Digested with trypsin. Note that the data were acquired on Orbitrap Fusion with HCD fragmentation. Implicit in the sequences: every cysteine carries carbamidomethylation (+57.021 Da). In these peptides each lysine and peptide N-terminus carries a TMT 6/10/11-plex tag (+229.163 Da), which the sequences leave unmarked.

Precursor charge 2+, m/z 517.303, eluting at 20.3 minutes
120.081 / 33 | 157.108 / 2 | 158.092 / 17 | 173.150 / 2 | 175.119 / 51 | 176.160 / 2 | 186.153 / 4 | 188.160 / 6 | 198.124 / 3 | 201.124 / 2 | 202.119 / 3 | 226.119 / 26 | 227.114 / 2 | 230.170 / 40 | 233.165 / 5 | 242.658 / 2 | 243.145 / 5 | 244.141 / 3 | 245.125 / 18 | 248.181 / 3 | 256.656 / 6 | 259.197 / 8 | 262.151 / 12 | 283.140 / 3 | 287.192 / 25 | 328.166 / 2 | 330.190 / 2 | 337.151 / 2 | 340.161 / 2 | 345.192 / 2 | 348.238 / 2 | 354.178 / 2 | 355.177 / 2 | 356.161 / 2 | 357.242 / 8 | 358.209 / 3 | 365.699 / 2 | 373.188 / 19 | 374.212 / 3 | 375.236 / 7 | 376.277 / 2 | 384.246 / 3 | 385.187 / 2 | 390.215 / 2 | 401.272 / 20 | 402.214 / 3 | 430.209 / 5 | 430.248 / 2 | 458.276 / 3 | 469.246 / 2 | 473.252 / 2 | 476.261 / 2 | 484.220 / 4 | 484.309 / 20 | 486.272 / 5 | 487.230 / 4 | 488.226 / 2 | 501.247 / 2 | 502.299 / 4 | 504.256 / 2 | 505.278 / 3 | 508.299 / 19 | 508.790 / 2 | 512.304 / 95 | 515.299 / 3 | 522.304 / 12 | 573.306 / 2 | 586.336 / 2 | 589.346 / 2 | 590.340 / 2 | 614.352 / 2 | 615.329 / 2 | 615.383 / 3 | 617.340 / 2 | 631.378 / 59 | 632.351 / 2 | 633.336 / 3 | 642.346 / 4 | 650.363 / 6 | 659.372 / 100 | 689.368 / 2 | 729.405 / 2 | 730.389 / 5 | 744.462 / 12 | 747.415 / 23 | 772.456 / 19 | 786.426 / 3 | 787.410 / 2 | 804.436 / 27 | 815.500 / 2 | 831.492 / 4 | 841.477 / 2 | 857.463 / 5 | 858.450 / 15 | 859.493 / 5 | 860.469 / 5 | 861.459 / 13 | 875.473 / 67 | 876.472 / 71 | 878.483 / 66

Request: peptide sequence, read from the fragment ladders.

The precursor sits at m/z 517.303 with charge 2+, so the neutral mass is 1032.591 Da.

The y ladder begins at 19.018 (water plus a proton) and is read from the C-terminus:
y1 175.119: +156.101 = R
y2 262.151: +87.032 = S
y3 375.236: +113.085 = L/I
y4 522.304: +147.068 = F
y5 650.363: +128.059 = Q
y6 747.415: +97.052 = P
Taking the last y ion from MH+ leaves 286.18 = G with the terminal +229.16

b ladder (N-terminus first), start = proton (1.007):
b1 287.192: +286.185 = G with the terminal +229.16
b2 384.246: +97.054 = P
b3 512.304: +128.058 = Q
b4 659.372: +147.068 = F
b5 772.456: +113.084 = L/I
b6 859.493: +87.037 = S
Whole peptide (MH+, less water) minus the last b ion: 156.10 = R

Calculated mass 1032.592 Da; matched peptide GPQFISR. These steps cannot tell L from I.

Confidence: 99%
Ions assigned: {"175.119": "y(1)", "262.151": "y(2)", "375.236": "y(3)", "522.304": "y(4)", "650.363": "y(5)", "747.415": "y(6)", "374.212": "y(6)²⁺", "287.192": "b(1)", "384.246": "b(2)", "512.304": "b(3)", "659.372": "b(4)", "772.456": "b(5)", "859.493": "b(6)", "157.108": "y(1)-H2O", "158.092": "y(1)-NH3", "244.141": "y(2)-H2O", "245.125": "y(2)-NH3", "358.209": "y(3)-NH3", "505.278": "y(4)-NH3", "632.351": "y(5)-H2O", "633.336": "y(5)-NH3", "729.405": "y(6)-H2O", "730.389": "y(6)-NH3", "365.699": "y(6)-NH3²⁺", "642.346": "b(4)-NH3", "841.477": "b(6)-H2O", "259.197": "a(1)", "484.309": "a(3)", "631.378": "a(4)", "744.462": "a(5)", "831.492": "a(6)", "508.299": "p-H2O²⁺", "508.790": "p-NH3²⁺", "198.124": "internal-PQ-CO", "201.124": "internal-IS", "226.119": "internal-PQ", "373.188": "internal-PQF", "486.272": "internal-PQFI", "573.306": "internal-PQFIS", "120.081": "Imm-F", "230.170": "tag ion"}